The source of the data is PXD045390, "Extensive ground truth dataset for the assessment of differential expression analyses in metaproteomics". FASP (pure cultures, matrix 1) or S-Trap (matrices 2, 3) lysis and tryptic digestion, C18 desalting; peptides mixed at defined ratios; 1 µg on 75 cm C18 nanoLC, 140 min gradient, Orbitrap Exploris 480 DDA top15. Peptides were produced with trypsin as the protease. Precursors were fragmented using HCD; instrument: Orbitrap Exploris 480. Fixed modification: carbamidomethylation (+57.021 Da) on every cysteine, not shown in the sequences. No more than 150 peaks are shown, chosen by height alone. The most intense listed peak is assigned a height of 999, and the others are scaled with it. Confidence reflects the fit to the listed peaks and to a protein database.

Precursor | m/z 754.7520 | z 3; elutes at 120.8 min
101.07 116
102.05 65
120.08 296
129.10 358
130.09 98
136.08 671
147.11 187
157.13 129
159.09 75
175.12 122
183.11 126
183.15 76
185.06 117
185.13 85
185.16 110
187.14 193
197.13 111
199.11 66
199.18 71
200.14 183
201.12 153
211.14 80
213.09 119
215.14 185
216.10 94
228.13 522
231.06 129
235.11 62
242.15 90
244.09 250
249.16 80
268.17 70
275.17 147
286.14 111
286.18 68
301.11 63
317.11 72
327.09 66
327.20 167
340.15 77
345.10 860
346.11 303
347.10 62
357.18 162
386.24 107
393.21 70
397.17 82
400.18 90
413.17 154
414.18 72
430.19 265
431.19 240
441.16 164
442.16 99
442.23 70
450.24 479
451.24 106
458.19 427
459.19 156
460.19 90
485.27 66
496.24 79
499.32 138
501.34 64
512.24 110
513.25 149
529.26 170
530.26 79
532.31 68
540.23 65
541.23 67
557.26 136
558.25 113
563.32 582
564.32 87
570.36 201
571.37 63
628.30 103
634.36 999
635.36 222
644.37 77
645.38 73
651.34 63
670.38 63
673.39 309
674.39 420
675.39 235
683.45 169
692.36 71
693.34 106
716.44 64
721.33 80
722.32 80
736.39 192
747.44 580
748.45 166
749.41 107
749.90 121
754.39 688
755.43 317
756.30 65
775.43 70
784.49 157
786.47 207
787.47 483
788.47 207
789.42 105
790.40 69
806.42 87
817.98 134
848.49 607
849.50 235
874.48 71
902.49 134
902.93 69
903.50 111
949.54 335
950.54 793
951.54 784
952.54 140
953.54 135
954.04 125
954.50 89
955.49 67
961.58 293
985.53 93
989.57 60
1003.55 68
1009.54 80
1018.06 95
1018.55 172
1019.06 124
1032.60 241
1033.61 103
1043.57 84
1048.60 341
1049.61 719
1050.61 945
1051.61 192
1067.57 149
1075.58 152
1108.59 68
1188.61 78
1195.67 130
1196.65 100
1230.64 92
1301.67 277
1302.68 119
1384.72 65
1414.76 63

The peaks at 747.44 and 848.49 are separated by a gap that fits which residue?
gap=101.05; residue=threonine (T); residue mass=101.05

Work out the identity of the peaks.
- y1 +K, 147.11
- y3 +M(ox)V, 393.21
- y4 +G, 450.24
- y5 +I, 563.32
- y6 +A, 634.36
- y7 +L, 747.44
- y8 +T, 848.49
- y9 +L, 961.58
- y10 +A, 1032.60
- y11 +Y, 1195.67
- y15^2, 817.98
- y19^2, 1018.06
- b2 +IN, 228.13
- b3 +E, 357.18
- b6 +GVD, 628.30
- b9 +PTK, 954.50
- b10 +L, 1067.57
- b11 +Y, 1230.64
- b12 +A, 1301.67
- b12^2, 651.34
- b13 +L, 1414.76
- y1-H2O, 129.10
- y1-NH3, 130.09
- y4-CH4SO, 386.24
- y5-CH4SO, 499.32
- y6-CH4SO, 570.36
- y7-CH4SO, 683.45
- y8-CH4SO, 784.49
- y19-NH3^2, 1009.54
- b3-NH3, 340.15
- b4-NH3, 397.17
- b5-NH3, 496.24
- b14-H2O^2, 749.41
- b14-NH3^2, 749.90
- a2, 200.14
- int AIG, 242.15
- int ALT-H2O, 268.17
- int EGV, 286.14
- int ALT, 286.18
- int NEG, 301.11
- int PTK, 327.20
- int DPTK, 442.23
- int PTKLYA, 674.39
- imm(E), 102.05
- imm(Y), 136.08
- y4 M+1, 451.24
- y5 M+1, 564.32
- y6 M+1, 635.36
- int PTKLYA M+1, 675.39
- y7 M+1, 748.45
- y8 M+1, 849.50
- y19^2 M+1, 1018.55
- y10 M+1, 1033.61
- b12 M+1, 1302.68

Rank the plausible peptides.
INEGVDPTKLYALTLAIGM(ox)VK - firm